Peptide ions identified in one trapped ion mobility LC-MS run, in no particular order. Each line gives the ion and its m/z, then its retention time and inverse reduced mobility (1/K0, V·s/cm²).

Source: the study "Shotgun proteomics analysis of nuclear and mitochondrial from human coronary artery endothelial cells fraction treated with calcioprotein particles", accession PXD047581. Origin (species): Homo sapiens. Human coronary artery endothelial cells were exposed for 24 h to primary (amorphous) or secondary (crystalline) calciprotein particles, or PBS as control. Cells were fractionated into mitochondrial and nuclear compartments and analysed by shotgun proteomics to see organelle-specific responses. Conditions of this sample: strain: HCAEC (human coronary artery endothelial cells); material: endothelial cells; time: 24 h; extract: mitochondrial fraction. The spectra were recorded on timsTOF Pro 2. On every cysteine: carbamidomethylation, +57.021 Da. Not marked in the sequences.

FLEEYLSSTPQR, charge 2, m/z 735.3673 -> 1/K0 0.989, RT 30.8 min
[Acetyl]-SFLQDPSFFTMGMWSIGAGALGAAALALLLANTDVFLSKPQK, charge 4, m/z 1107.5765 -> 1/K0 1.294, RT 54.9 min
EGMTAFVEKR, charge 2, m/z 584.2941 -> 1/K0 0.906, RT 14.4 min
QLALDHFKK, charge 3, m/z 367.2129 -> 1/K0 0.697, RT 11.7 min
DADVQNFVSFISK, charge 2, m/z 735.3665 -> 1/K0 0.987, RT 44.7 min
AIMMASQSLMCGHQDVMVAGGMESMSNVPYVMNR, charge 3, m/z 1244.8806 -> 1/K0 1.141, RT 45.5 min
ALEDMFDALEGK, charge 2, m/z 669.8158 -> 1/K0 0.947, RT 45.1 min
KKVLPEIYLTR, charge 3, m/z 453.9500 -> 1/K0 0.774, RT 20.4 min
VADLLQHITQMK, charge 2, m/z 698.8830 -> 1/K0 0.994, RT 32.5 min
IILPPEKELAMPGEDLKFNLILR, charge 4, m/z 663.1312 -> 1/K0 0.901, RT 47.9 min
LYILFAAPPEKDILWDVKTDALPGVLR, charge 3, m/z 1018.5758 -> 1/K0 1.194, RT 51.3 min
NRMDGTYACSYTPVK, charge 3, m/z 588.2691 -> 1/K0 0.854, RT 15.6 min
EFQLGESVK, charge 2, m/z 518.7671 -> 1/K0 0.845, RT 20.2 min
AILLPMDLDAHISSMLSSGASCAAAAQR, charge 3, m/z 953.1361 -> 1/K0 1.189, RT 50.2 min
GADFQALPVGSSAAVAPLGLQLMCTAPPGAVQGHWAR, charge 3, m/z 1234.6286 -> 1/K0 1.158, RT 50.1 min
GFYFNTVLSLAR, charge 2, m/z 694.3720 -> 1/K0 0.983, RT 47.0 min
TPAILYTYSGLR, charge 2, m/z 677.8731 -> 1/K0 0.957, RT 34.5 min
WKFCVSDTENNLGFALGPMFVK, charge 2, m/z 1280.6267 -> 1/K0 1.325, RT 49.7 min
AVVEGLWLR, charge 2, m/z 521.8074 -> 1/K0 0.851, RT 35.0 min
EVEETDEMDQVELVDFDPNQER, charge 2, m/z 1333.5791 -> 1/K0 1.288, RT 41.7 min
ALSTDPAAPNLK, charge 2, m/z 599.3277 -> 1/K0 0.881, RT 18.1 min
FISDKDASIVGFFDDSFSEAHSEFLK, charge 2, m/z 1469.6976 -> 1/K0 1.398, RT 49.5 min
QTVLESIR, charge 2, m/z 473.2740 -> 1/K0 0.828, RT 18.6 min
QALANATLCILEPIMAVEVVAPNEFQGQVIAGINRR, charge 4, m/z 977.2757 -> 1/K0 1.171, RT 53.0 min
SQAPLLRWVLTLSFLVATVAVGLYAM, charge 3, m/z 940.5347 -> 1/K0 1.020, RT 55.0 min
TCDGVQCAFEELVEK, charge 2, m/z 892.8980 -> 1/K0 1.078, RT 41.0 min
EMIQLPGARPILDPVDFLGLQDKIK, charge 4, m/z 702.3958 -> 1/K0 0.980, RT 50.9 min
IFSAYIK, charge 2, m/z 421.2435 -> 1/K0 0.763, RT 22.0 min
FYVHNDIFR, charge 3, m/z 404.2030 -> 1/K0 0.741, RT 24.6 min
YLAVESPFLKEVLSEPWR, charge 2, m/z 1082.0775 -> 1/K0 1.264, RT 50.2 min
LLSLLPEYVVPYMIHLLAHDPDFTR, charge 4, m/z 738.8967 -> 1/K0 0.919, RT 54.3 min
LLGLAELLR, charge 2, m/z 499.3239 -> 1/K0 0.857, RT 46.0 min
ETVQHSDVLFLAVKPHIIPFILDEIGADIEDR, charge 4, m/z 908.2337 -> 1/K0 1.055, RT 52.3 min
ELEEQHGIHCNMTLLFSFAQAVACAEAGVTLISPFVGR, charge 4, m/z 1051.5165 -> 1/K0 1.046, RT 54.5 min
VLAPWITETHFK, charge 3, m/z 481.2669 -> 1/K0 0.805, RT 34.2 min
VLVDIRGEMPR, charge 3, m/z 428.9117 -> 1/K0 0.767, RT 25.4 min
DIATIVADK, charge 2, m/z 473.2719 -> 1/K0 0.800, RT 23.2 min
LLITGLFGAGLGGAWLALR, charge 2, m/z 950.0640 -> 1/K0 1.149, RT 54.0 min
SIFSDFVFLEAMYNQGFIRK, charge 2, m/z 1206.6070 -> 1/K0 1.412, RT 52.9 min
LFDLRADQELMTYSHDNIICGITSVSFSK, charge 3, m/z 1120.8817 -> 1/K0 1.126, RT 49.6 min
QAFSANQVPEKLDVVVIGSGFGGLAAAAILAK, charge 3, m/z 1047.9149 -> 1/K0 1.291, RT 51.8 min
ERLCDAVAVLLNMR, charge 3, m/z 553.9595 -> 1/K0 0.843, RT 47.1 min
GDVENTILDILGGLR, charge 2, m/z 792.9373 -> 1/K0 1.030, RT 53.3 min
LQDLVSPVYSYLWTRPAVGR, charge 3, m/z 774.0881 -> 1/K0 0.997, RT 46.1 min
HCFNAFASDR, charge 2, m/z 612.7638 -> 1/K0 0.900, RT 12.5 min
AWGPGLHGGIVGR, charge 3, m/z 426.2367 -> 1/K0 0.751, RT 21.7 min
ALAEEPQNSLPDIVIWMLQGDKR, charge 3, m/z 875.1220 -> 1/K0 1.048, RT 52.1 min
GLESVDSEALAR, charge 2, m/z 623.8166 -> 1/K0 0.882, RT 21.3 min
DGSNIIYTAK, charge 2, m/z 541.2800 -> 1/K0 0.833, RT 16.7 min
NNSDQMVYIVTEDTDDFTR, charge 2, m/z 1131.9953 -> 1/K0 1.190, RT 42.0 min
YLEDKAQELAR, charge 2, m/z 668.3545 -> 1/K0 0.967, RT 14.4 min
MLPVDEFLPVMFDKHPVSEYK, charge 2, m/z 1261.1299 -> 1/K0 1.331, RT 47.5 min
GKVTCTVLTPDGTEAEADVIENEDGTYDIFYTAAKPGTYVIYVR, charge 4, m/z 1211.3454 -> 1/K0 1.071, RT 48.2 min
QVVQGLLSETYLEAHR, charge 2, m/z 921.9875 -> 1/K0 1.174, RT 33.8 min
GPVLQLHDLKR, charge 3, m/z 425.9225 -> 1/K0 0.745, RT 15.9 min